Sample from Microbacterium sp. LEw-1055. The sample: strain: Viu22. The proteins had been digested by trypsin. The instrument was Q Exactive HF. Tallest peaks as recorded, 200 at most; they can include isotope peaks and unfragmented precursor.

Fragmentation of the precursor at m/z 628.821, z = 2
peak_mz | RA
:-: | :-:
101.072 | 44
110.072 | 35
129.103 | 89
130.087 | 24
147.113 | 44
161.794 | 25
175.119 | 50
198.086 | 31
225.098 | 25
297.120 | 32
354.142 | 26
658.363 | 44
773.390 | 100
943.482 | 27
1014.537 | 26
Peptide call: QNAGLDAAAQAAR, probability 90%
Explained intensity: 60% | Bond coverage: 5 of 12 | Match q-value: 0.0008 | Order not fixed by the main ion series: Q1-N2, G4-L5, A7-A12
Annotation:
101.072  a1
175.119  y1
225.098  b2-H2O
297.120  b3-NH3
354.142  b4-NH3
658.363  y7
773.390  y8
943.482  y10
1014.537  y11